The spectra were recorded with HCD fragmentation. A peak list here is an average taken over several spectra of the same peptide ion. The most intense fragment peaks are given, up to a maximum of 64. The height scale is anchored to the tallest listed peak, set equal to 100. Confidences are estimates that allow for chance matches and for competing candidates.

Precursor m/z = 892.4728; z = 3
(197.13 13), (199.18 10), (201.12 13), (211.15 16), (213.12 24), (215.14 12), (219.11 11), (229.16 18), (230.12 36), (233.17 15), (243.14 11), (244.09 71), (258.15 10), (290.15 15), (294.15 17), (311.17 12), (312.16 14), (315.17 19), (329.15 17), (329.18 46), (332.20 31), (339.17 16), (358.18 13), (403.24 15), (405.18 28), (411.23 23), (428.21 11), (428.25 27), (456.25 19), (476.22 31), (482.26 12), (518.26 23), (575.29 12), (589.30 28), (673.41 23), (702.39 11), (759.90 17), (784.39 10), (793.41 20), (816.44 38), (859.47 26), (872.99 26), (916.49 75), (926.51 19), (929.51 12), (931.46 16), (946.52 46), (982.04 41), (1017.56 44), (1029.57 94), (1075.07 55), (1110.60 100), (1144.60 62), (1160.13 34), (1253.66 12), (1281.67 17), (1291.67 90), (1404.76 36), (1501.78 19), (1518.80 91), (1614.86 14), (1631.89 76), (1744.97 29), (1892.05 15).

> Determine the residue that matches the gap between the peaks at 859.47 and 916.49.
Gap of 57.02 observed, consistent with residue mass 57.02 for glycine (G).

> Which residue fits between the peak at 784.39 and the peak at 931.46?
Subtraction gives 147.07, which matches the residue mass of phenylalanine (F) (147.07).

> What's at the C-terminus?
Lysine, K.

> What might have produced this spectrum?
LGGEVADAAFIINLFDLGGEQRLEK
Probability correct: 99%

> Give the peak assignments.
internal-LE-CO at 215.14; internal-AF at 219.11; internal-LE at 243.14; internal-GGE at 244.09; y2-H2O at 258.15; internal-AAF at 290.15; internal-ADAA at 329.15; internal-AFI at 332.20; b4-H2O at 339.17; internal-AAFI at 403.24; internal-DAAF at 405.18; a5 at 428.25; b5 at 456.25; y5 at 673.41; y13^2 at 759.90; b9 at 784.39; y14^2 at 816.44; y7 at 859.47; y15^2 at 872.99; y8 at 916.49; b10 at 931.46; y16^2 at 946.52; y17^2 at 982.04; y18^2 at 1017.56; y9 at 1029.57; y19^2 at 1075.07; y20^2 at 1110.60; y10 at 1144.60; y21^2 at 1160.13; b13-H2O at 1253.66; y24^2 at 1281.67; y11 at 1291.67; y12 at 1404.76; y13-NH3 at 1501.78; y13 at 1518.80; y14-NH3 at 1614.86; y14 at 1631.89; y15 at 1744.97; y16 at 1892.05

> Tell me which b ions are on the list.
b5, b9 and b10.

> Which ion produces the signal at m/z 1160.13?
The ion at m/z 1160.13 is y21^2, corresponding to the last 21 residues (VADAAFIINLFDLGGEQRLEK), charge 2+.

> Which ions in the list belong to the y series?
y5, y7, y8, y9, y10, y11, y12, y13, y14, y15, y16, y17, y18, y19, y20, y21 and y24.